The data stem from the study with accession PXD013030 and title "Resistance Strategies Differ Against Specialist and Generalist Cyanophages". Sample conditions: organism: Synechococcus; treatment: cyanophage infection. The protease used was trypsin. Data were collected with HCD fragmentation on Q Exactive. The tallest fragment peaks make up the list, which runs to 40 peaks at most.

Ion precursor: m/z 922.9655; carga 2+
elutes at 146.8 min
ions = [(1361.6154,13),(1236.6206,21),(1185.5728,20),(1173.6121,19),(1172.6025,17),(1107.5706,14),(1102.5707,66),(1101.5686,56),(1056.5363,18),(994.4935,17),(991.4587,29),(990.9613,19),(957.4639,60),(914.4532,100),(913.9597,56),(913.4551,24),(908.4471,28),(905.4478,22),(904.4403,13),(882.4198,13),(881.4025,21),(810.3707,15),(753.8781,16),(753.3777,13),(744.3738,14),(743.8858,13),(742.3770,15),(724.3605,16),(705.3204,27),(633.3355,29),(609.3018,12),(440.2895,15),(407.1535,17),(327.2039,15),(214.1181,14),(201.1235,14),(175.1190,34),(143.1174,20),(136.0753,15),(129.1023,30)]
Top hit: QETHLELIASENFASR
Confidence in the match: 90%
Modifications: none
Monoisotopic mass: 1843.9064 Da
Precursor mass error: +5.4 ppm
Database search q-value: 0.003
Order not fixed by the main ion series: Q1-T3, H4-L5, S10-S15
Peak labels:
- y1, 175.1190
- b5, 609.3018
- y6-H2O, 705.3204
- y13++, 743.8858
- y7, 810.3707
- y8, 881.4025
- precursor-H2O++, 913.9597
- precursor-NH3++, 914.4532
- y9, 994.4935
- y10, 1107.5706
- y11, 1236.6206